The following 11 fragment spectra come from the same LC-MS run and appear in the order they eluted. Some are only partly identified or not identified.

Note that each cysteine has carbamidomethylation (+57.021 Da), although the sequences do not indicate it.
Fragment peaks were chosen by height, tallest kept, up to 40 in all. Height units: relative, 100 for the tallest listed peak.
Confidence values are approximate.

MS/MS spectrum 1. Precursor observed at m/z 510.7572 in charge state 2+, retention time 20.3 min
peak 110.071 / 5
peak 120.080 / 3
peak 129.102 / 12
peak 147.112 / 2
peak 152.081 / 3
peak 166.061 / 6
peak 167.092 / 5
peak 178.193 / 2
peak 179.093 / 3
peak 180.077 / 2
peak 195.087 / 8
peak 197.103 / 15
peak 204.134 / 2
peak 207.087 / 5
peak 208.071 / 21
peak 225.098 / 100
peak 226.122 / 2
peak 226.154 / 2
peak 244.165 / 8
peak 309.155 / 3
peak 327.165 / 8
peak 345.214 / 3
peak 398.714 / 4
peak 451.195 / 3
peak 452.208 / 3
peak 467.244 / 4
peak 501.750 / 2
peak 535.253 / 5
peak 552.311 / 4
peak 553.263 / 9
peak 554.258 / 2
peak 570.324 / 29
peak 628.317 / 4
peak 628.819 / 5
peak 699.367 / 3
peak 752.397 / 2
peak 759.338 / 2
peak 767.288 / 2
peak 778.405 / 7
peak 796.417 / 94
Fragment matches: 147.11 = y1 +K, 244.17 = y2 +P, 345.21 = y3 +T, 570.32 = y5 +PQ, 699.37 = y6 +E, 796.42 = y7 +P, 398.71 = y7^2, 467.24 = y8^2 +H, 225.10 = b2 +SH, 451.20 = b4 +PE, 129.10 = y1-H2O, 226.15 = y2-H2O, 552.31 = y5-H2O, 778.41 = y7-H2O, 207.09 = b2-H2O, 759.34 = b7-H2O, 197.10 = a2, 501.75 = precursor-H2O^2, 309.16 = internal PQT-H2O, 327.17 = internal PQT, 553.26 = internal PEPQT, 110.07 = immonium H
Peptide: SHPEPQTPK
Chance of being right: 0.99

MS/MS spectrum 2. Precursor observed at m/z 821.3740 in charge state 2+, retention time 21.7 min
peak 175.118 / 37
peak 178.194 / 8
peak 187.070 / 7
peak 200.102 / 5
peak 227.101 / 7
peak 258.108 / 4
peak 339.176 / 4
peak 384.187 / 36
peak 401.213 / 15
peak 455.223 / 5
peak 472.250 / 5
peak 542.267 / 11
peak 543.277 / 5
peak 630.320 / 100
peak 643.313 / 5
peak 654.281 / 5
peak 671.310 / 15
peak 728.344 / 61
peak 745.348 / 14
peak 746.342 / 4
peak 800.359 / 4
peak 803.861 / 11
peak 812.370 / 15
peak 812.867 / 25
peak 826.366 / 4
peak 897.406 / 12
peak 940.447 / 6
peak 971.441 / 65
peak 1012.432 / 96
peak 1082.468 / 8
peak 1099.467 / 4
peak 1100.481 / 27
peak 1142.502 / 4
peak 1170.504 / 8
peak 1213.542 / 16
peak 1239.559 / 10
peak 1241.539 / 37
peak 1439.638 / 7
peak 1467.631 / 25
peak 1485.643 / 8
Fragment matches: 175.12 = y1 +R, 401.21 = y3 +PE, 472.25 = y4 +A, 630.32 = y6 +SA, 745.35 = y7 +D, 971.44 = y9 +PE, 1100.48 = y10 +E, 728.34 = y13^2 +AQR, 187.07 = b2 +GE, 258.11 = b3 +A, 542.27 = b5 +QR, 671.31 = b6 +E, 897.41 = b8 +PE, 1012.43 = b9 +D, 1099.47 = b10 +S, 1170.50 = b11 +A, 1241.54 = b12 +A, 1467.63 = b14 +PE, 384.19 = y3-NH3, 455.22 = y4-NH3, 1082.47 = y10-H2O, 1239.56 = y11-NH3, 654.28 = b6-NH3, 643.31 = a6, 1142.50 = a11, 1213.54 = a12, 1439.64 = a14, 812.37 = precursor-H2O^2, 812.87 = precursor-NH3^2, 200.10 = internal AQ, 227.10 = internal EP
Peptide: GEAQREPEDSAAPER
Chance of being right: 0.99

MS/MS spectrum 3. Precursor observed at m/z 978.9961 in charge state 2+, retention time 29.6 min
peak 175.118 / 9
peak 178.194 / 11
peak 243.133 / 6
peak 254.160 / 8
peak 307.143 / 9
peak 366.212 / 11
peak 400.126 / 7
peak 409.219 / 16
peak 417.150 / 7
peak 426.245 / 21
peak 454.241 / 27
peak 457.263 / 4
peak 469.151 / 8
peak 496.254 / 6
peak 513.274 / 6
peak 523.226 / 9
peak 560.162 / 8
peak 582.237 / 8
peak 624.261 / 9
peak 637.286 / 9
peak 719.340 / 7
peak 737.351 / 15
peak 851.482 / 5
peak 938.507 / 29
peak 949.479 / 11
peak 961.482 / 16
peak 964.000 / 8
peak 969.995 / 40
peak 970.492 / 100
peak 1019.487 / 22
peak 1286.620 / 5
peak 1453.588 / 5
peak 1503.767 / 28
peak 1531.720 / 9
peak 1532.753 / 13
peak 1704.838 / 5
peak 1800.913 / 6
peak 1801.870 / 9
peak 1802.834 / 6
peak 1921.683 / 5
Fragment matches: 175.12 = y1 +R, 426.25 = y4 +PPG, 513.27 = y5 +S, 938.51 = y10, 1503.77 = y16, 1800.91 = y19 +PAE, 254.16 = b2 +RP, 454.24 = b4 +AE, 1019.49 = b10, 1531.72 = b16, 409.22 = y4-NH3, 496.25 = y5-NH3, 970.00 = precursor-H2O^2, 970.49 = precursor-NH3^2
Peptide: RPAEPGGPQEPGLASSPPGR
Chance of being right: 0.90

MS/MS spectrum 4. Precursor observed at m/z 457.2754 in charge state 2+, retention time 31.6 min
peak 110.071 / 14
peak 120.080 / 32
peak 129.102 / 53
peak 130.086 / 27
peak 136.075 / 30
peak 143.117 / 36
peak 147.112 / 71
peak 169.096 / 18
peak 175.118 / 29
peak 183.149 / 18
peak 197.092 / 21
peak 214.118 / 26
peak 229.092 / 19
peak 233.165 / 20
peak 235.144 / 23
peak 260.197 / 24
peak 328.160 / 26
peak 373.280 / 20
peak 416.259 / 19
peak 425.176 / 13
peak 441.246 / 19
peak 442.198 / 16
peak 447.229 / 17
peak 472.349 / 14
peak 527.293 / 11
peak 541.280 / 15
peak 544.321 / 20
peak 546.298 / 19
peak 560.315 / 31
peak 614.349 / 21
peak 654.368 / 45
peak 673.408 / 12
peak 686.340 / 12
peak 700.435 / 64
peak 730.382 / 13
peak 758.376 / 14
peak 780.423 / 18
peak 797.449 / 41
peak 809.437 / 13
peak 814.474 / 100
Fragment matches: 147.11 = y1 +K, 260.20 = y2 +I, 373.28 = y3 +L, 472.35 = y4 +V, 700.44 = y6 +NN, 814.47 = y7 +N, 214.12 = b2 +VN, 328.16 = b3 +N, 442.20 = b4 +N, 541.28 = b5 +V, 654.37 = b6 +L, 129.10 = y1-H2O, 130.09 = y1-NH3, 797.45 = y7-NH3, 197.09 = b2-NH3, 425.18 = b4-NH3, 229.09 = internal NN, 441.25 = internal NNVL
Peptide: VNNNVLIK
Chance of being right: 0.99

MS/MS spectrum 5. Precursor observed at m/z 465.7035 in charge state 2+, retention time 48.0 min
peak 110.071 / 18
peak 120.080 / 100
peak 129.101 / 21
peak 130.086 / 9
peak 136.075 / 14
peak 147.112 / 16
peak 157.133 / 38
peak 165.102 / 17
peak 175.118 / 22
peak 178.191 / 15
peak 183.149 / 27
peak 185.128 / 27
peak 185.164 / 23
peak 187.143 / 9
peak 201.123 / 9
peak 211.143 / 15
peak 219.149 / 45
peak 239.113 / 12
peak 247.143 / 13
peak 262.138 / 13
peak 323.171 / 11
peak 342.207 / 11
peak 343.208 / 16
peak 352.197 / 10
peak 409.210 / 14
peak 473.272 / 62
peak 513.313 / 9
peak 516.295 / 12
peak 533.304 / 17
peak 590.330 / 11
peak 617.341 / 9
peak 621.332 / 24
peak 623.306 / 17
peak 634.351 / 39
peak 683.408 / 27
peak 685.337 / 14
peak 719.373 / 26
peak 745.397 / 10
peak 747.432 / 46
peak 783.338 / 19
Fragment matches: 147.11 = y1 +K, 262.14 = y2 +D, 409.21 = y3 +F, 623.31 = y5 +DV, 783.34 = y6 +C, 129.10 = y1-H2O, 130.09 = y1-NH3, 120.08 = immonium F
Peptide: FCDVFDK
Chance of being right: 0.99

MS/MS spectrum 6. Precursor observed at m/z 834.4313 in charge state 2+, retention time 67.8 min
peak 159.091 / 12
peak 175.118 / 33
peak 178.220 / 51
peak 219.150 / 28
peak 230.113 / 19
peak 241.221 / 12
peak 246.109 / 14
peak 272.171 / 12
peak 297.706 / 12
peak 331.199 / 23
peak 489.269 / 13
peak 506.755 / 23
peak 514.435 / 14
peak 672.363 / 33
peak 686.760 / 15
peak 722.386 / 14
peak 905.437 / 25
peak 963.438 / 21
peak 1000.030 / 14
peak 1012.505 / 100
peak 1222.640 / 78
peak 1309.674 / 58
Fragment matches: 175.12 = y1 +R, 272.17 = y2 +P, 672.36 = y6, 1012.51 = y9 +PQD, 506.76 = y9^2, 1222.64 = y11 +PL, 1309.67 = y12 +S, 246.11 = b3 +TSG
Peptide: TSGISPLPQDGELTPR
Chance of being right: 0.90

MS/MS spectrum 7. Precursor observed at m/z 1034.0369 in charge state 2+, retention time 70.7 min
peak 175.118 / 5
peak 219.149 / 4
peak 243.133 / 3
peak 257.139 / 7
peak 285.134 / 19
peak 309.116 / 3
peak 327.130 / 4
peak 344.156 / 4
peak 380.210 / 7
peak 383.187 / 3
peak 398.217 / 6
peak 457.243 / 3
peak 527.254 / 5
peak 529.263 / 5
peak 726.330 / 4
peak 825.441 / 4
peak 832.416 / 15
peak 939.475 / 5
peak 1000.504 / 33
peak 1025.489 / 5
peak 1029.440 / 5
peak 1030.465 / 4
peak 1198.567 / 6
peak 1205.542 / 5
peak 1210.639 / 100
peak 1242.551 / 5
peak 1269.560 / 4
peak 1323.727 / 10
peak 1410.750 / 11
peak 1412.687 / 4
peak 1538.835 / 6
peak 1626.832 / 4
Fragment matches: 175.12 = y1 +R, 832.42 = y8, 1000.50 = y10 +PA, 1210.64 = y12 +PL, 1323.73 = y13 +L, 1410.75 = y14 +S, 1538.84 = y15 +Q, 529.26 = b5, 726.33 = b7-H2O, 243.13 = internal LE, 344.16 = internal QSQ
Peptide: ALEQSQSLPLPAPTSTSPSR
Chance of being right: 0.90

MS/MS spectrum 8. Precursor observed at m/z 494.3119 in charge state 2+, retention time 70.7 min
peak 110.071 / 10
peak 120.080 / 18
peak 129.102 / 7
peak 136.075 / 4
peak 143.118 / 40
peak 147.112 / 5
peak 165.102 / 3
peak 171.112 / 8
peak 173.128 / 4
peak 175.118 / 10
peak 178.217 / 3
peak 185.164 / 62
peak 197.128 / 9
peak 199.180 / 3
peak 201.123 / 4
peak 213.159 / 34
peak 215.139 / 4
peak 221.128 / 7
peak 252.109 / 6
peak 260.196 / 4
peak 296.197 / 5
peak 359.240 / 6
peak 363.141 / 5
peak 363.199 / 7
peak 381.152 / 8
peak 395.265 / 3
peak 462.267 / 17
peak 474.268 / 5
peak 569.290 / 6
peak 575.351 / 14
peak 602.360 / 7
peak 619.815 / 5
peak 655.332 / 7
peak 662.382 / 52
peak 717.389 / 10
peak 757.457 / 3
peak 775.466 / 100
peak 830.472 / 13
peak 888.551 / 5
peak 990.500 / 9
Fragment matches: 175.12 = y1 +R, 363.20 = y3 +ST, 462.27 = y4 +V, 575.35 = y5 +L, 662.38 = y6 +S, 775.47 = y7 +L, 888.55 = y8 +I, 213.16 = b2 +VI, 757.46 = y7-H2O, 395.27 = b4-H2O, 185.16 = a2, 173.13 = internal LS-CO, 201.12 = internal LS
Peptide: VILSLVSTR
Chance of being right: 0.99
Probably co-isolated: GLATFCLDKDALR/3 at m/z 493.92, with 171.11 = b2, 359.24 = y3, 474.27 = y4, 602.36 = y5, 717.39 = y6, 830.47 = y7, 990.50 = y8

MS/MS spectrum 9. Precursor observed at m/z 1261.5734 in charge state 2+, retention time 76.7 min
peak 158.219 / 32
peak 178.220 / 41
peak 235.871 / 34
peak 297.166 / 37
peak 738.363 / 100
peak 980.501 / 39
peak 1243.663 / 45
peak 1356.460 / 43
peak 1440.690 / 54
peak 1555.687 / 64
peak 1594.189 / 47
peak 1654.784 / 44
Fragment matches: 738.36 = y6, 980.50 = y8 +IE, 1440.69 = y12, 1555.69 = y13 +D, 1654.78 = y14 +V
Peptide: FQSPAYSSVDTEETIEPYTTEK
Chance of being right: 0.60

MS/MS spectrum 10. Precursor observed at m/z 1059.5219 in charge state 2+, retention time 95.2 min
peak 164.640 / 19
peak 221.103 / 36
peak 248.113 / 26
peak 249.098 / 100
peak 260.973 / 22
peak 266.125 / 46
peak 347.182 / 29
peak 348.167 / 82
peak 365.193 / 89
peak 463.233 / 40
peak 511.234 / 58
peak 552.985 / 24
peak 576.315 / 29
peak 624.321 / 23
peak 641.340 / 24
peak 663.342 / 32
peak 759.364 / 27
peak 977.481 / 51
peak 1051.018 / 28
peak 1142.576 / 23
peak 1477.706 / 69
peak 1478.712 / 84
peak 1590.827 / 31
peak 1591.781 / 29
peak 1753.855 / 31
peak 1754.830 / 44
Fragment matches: 463.23 = y4, 576.32 = y5 +L, 977.48 = y8 +WQS, 1477.71 = y14, 1753.86 = y16 +YI, 266.13 = b2 +QH, 365.19 = b3 +V, 641.34 = b5 +YI, 248.11 = b2-H2O, 249.10 = b2-NH3, 347.18 = b3-H2O, 348.17 = b3-NH3, 511.23 = b4-NH3, 1051.02 = precursor-NH3^2, 1478.71 = y14 M+1
Peptide: QHVYIGSAGLDWQSLGQMK
Chance of being right: 0.90

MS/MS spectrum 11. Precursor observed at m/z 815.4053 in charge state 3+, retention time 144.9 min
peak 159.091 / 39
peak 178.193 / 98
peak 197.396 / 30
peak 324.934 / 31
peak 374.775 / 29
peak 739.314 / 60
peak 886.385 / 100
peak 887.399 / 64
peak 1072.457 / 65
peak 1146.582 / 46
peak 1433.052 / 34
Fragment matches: 739.31 = y6, 886.39 = y7 +F, 1072.46 = y8 +W, 1146.58 = b10, 159.09 = immonium W
Peptide: DIPNILDHDLIIWFGDMNFR
Chance of being right: 0.60

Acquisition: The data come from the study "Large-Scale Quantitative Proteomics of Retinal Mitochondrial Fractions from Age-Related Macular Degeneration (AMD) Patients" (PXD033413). In terms of species, the sample is from Homo sapiens. Conditions of this sample: material: retinal pigment epithelium, organelle-enriched fraction; clinical group: no AMD (Minnesota Grading System stage 1). The digesting enzyme was trypsin. Analysis was carried out on Orbitrap Fusion Lumos.